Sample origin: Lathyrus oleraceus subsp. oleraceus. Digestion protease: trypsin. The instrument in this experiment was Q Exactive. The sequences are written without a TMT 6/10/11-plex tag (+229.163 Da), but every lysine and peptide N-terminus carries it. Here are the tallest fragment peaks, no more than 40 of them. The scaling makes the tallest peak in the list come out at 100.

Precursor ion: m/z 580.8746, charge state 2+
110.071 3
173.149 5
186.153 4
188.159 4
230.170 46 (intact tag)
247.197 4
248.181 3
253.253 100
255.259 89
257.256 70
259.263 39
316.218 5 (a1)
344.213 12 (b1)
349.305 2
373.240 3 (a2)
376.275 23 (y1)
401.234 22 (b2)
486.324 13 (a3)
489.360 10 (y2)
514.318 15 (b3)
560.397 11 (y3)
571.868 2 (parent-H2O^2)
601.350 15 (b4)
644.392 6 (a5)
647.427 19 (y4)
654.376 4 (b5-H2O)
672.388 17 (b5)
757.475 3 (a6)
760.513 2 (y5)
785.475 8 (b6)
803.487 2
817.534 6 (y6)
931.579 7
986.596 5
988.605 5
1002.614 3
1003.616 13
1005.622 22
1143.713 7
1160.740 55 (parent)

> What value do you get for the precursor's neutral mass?
Evaluating 2 × (m/z − 1.00728) gives 1159.735 Da.

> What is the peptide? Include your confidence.
* NGISAIK: 0.99

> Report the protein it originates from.
Aldehyde dehydrogenase family 7 member A1 (P25795, Pisum sativum), residues 353 to 359 (shared; other genes: 1).

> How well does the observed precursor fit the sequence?
The theoretical m/z is 580.8738, which gives an error of +1.4 ppm.